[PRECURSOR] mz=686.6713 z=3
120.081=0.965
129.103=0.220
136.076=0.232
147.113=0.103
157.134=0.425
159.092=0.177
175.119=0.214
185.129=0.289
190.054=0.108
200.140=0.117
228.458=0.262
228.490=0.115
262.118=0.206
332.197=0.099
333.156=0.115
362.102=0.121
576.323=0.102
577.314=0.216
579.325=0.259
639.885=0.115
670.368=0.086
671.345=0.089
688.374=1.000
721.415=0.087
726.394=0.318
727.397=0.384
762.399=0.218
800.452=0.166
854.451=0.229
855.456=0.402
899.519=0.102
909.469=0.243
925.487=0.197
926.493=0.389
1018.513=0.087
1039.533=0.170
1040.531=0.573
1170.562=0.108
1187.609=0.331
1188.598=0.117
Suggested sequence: KWVYPSEQMFWNAMLK - 90%
Mods: none; Error: +0.9 ppm; Explained intensity: 26%; Taxon: Homo sapiens; Neutral mass: 2056.992 Da; Residues the ladder does not order: K1-Y4, P5-Q8, N12-L15
Interpreted peaks: 120.081 (Imm-F) | 129.103 (y1-H2O+) | 136.076 (Imm-Y) | 147.113 (y1+) | 159.092 (Imm-W) | 576.323 (y5+) | 577.314 (b4+) | 762.399 (y6+) | 909.469 (y7+) | 1018.513 (b8+)
Probable second peptide in the scan: ALFNAQFGSIFR (2+), giving 175.119 (y1+) | 185.129 (b2+) | 332.197 (b3+) | 579.325 (y5+) | 726.394 (y6+) | 854.451 (y7+) | 925.487 (y8+) | 1039.533 (y9+)

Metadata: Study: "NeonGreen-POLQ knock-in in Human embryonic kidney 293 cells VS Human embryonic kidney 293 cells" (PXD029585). The sample under study is from Homo sapiens. The sample: strain: HEK-293T; material: nuclear extract; extract: mNeonGreen-Trap immunoprecipitation. Protease for the digest: trypsin. Spectra were recorded on Orbitrap Exploris 480 using HCD fragmentation.